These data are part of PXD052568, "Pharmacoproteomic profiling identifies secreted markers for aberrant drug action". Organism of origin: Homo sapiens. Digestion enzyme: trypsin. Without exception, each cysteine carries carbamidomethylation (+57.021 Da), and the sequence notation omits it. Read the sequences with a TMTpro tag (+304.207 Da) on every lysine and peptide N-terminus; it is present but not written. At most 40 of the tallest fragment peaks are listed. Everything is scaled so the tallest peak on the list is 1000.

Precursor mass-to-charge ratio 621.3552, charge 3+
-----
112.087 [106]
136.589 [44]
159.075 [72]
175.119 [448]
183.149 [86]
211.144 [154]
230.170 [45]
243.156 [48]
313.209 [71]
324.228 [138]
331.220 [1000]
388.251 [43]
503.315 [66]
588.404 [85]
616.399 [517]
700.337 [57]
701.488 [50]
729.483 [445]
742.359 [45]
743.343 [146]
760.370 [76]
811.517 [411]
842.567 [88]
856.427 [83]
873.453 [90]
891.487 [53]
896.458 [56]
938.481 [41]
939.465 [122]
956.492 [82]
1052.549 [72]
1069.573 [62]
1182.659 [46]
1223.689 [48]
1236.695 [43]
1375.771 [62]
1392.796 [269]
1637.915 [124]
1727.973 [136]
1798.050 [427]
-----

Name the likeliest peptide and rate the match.
TPLLLM[+15.9949]LGQEDRR
Assignment confidence: 99%
Other possibilities: none close

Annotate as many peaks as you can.
112.087 imm. R-17; 175.119 y1; 183.149 int(PL-28); 211.144 int(PL); 313.209 y2-18; 324.228 int(PLL); 331.220 y2; 503.315 b2; 588.404 a3; 616.399 b3; 701.488 a4; 729.483 b4; 742.359 y6-18; 743.343 y6-17; 760.370 y6; 842.567 b5; 856.427 y7-17; 873.453 y7; 956.492 y8-64; 1069.573 y9-64; 1182.659 y10-64; 1392.796 y12-64

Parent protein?
Acylamino-acid-releasing enzyme (APEH, P13798), residues 665 to 677.